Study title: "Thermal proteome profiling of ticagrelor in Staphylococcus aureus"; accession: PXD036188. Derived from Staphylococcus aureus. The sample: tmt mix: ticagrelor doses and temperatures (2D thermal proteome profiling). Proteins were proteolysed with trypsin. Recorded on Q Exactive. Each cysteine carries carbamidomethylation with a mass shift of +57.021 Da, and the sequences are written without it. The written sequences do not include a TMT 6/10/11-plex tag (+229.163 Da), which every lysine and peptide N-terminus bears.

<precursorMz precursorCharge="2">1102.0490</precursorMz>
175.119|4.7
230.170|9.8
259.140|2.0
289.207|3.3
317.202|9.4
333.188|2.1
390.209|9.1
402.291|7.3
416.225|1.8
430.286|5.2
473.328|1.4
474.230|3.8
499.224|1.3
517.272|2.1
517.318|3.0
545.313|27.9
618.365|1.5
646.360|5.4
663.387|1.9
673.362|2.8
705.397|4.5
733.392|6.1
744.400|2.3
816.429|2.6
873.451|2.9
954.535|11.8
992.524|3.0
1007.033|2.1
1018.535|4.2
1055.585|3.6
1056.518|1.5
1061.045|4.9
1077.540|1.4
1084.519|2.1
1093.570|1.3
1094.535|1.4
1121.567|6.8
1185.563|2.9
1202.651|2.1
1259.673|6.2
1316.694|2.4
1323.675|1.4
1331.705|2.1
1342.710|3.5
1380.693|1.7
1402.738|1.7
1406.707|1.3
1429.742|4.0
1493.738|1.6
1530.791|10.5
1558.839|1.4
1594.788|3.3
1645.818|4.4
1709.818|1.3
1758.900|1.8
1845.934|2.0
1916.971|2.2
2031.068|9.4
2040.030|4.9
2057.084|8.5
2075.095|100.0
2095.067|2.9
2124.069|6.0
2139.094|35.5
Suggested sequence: SIDTSM[+15.9949]GFTPLAGVTM[+15.9949]GTR (prob. 0.99)
Calculated monoisotopic mass: 2202.0863 Da
Matched intensity: 41%
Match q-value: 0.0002
Source protein: Acetate kinase (ackA, Q931P6)
Taxon: Staphylococcus aureus
Measured neutral mass: 2202.083 Da
Residues whose order the peaks leave open: G7-F8, P10-M16, G17-T18
Ion assignments: 175.119 is y1, 230.170 is cleaved tag, 259.140 is y2-NH3, 289.207 is a1, 317.202 is b1, 333.188 is y3, 402.291 is a2, 416.225 is y4-CH4SO, 430.286 is b2, 517.272 is y5-CH4SO, 517.318 is a3, 545.313 is b3, 618.365 is a4, 646.360 is b4, 673.362 is y7-CH4SO, 705.397 is a5, 733.392 is b5, 744.400 is y8-CH4SO, 816.429 is b6-CH4SO, 873.451 is b7-CH4SO, 954.535 is y10-CH4SO, 1018.535 is y10, 1055.585 is y11-CH4SO, 1056.518 is a8, 1084.519 is b8, 1121.567 is b9-CH4SO, 1185.563 is b9, 1202.651 is y12-CH4SO, 1259.673 is y13-CH4SO, 1323.675 is y13, 1331.705 is b11-CH4SO, 1402.738 is b12-CH4SO, 1406.707 is y14-CH4SO, 1493.738 is y15-CH4SO, 1558.839 is b14-CH4SO, 1594.788 is y16-CH4SO, 1709.818 is y17-CH4SO